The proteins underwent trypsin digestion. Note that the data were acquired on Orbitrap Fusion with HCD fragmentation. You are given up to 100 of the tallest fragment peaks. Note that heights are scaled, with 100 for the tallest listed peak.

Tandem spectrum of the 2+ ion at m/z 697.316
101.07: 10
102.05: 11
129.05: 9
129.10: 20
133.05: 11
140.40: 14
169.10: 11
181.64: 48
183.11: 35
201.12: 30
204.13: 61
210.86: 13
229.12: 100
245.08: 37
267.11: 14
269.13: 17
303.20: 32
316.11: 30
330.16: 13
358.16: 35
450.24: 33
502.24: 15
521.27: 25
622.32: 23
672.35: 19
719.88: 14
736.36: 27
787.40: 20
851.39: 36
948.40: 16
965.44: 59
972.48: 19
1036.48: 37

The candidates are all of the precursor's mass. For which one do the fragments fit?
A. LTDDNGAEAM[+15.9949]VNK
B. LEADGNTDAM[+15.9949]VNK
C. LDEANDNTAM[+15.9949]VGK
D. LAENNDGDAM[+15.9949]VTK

It's C: LDEANDNTAM[+15.9949]VGK.

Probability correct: 0.99
Ion assignments:
mz,ion
102.05,imm E
129.10,y1-H2O
201.12,a2
204.13,y2
229.12,b2
245.08,internal DE
303.20,y3
316.11,internal DEA
330.16,a3
358.16,b3
450.24,y4
521.27,y5
622.32,y6
736.36,y7
851.39,y8
948.40,y9-NH3
965.44,y9
972.48,y10-CH4SO
1036.48,y10